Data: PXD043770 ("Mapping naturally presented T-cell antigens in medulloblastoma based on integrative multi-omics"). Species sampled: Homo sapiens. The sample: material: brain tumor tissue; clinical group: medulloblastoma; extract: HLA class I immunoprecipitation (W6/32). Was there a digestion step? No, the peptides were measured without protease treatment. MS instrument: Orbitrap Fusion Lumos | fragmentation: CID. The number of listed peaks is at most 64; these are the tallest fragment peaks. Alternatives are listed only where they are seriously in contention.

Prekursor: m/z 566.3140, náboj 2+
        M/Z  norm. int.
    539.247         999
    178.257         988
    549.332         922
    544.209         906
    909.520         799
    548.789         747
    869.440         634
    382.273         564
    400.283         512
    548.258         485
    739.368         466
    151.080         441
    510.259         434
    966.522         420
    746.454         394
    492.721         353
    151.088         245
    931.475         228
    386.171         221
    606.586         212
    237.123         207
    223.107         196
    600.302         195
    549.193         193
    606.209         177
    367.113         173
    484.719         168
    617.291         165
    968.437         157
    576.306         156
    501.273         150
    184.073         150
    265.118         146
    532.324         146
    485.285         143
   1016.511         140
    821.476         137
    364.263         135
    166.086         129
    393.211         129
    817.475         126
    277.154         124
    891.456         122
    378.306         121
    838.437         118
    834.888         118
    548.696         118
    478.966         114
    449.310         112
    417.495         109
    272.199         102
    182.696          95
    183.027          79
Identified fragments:
166.09 → y1
223.11 → y2
386.17 → y3
532.32 → b4
600.30 → y5
746.45 → b6
909.52 → b7
Hits:
1. RYLVTLYGF 0.99
Chemical formula: C56H82N12O13
Monoisotopic mass: 1130.6124 Da
Precursor error: +0.9 ppm
Bonds covered: 4 of 8
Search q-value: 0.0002
Protein match: Tenascin-X (TNXB, P22105)
Residues: 1944-1952
Organism: Homo sapiens